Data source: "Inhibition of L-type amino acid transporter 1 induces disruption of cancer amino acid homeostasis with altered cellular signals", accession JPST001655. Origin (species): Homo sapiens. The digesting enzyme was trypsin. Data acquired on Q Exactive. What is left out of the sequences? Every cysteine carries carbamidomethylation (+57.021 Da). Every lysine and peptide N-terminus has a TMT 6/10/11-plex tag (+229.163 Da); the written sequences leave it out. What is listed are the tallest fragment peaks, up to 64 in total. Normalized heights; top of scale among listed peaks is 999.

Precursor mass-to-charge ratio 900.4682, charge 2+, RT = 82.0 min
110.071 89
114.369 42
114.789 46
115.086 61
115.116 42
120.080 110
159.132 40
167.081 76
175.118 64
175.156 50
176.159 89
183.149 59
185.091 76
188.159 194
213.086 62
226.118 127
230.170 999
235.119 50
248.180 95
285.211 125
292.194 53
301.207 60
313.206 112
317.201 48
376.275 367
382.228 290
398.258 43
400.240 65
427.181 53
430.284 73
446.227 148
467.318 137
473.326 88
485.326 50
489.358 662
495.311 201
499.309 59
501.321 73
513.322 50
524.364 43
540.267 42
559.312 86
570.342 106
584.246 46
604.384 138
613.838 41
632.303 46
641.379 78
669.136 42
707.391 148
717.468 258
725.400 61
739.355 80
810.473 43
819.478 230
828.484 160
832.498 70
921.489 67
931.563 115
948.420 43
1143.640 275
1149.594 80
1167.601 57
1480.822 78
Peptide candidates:
1. M[Oxidation]S[Phospho]LPDVDLDLK (0.99)
Explained intensity: 42%; Bonds covered: 7 of 10; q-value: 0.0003; Protein: Neuroblast differentiation-associated protein AHNAK (AHNAK, Q09666); Species: Homo sapiens; Measured neutral mass: 1798.922 Da
Fragment annotation: 230.170: tag ion; 489.358: y2; 376.275: y1; 1143.640: y8; 717.468: y4; 446.227: b2-H3PO4; 604.384: y3; 931.563: y6; 559.312: b3-H3PO4; 832.498: y5; 427.181: internal-PDVD; 540.267: internal-PDVDL